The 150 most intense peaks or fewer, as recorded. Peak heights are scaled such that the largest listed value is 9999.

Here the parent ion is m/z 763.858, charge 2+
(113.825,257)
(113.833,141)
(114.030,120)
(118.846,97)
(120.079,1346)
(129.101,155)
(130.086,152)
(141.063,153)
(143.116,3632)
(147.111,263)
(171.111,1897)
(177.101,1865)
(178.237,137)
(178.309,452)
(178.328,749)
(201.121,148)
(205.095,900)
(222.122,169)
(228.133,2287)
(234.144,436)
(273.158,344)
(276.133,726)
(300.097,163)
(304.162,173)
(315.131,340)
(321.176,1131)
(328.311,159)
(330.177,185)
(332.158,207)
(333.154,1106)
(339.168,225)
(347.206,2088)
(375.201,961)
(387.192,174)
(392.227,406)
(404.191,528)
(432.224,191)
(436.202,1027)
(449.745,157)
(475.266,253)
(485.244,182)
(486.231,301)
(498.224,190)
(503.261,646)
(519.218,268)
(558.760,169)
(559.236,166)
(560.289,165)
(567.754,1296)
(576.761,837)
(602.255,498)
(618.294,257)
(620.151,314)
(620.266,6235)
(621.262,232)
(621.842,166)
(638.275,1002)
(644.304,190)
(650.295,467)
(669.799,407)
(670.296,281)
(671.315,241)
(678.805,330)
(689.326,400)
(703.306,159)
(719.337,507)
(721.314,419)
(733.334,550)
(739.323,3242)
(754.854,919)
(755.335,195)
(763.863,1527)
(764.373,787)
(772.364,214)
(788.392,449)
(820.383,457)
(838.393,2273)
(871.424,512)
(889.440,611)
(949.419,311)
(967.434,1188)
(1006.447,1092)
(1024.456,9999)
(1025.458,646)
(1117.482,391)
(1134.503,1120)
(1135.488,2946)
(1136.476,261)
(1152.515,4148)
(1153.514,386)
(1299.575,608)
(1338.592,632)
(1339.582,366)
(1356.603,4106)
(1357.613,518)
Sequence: AVGFQGEVTW(+15.99)DSSK
Confidence in the match: fairly high, 90%
Elemental formula: C67H99N17O24
Calculated mass: 1525.7049 Da
Assigned peaks:
ion	m/z
imm(F)	120.08
y(1)-H2O	129.10
y(1)-NH3	130.09
a(2)	143.12
y(1)	147.11
b(2)	171.11
int GF-CO	177.10
int VT	201.12
int GF	205.10
b(3)	228.13
y(2)	234.14
int FQ	276.13
int VGF	304.16
int QGE	315.13
y(3)	321.18
int GFQ	333.15
a(4)	347.21
b(4)	375.20
int VGFQ	432.22
y(4)	436.20
a(5)	475.27
b(5)-H2O	485.24
b(5)-NH3	486.23
b(5)	503.26
y(10)-H2O²⁺	567.75
y(10)²⁺	576.76
y(5)-H2O	620.27
y(5)	638.28
y(11)²⁺	650.30
y(12)-H2O²⁺	669.80
y(12)-H2O²⁺+i	670.30
b(7)-H2O	671.32
y(12)²⁺	678.81
b(7)	689.33
y(13)-H2O²⁺	719.34
y(6)-H2O	721.31
y(6)	739.32
precursor-H2O²⁺	754.85
precursor²⁺	763.86
b(8)	788.39
y(7)-H2O	820.38
y(7)	838.39
b(9)-H2O	871.42
b(9)	889.44
y(8)-H2O	949.42
y(8)	967.43
y(9)-H2O	1006.45
y(9)	1024.46
y(9)+i	1025.46
y(10)-H2O	1134.50
y(10)-NH3	1135.49
y(10)	1152.52
y(10)+i	1153.51
y(11)	1299.58
y(12)-H2O	1338.59
y(12)	1356.60
y(12)+i	1357.61

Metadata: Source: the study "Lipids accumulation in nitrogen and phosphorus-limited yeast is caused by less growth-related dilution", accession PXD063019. Species listed for the study: Yarrowia lipolytica and Rhodotorula toruloides. Sample details: strain: IFO0880; material: cells; method: label-free data-dependent acquisition, Orbitrap Fusion Lumos. Digestion enzyme: trypsin. Ions fragmented via HCD.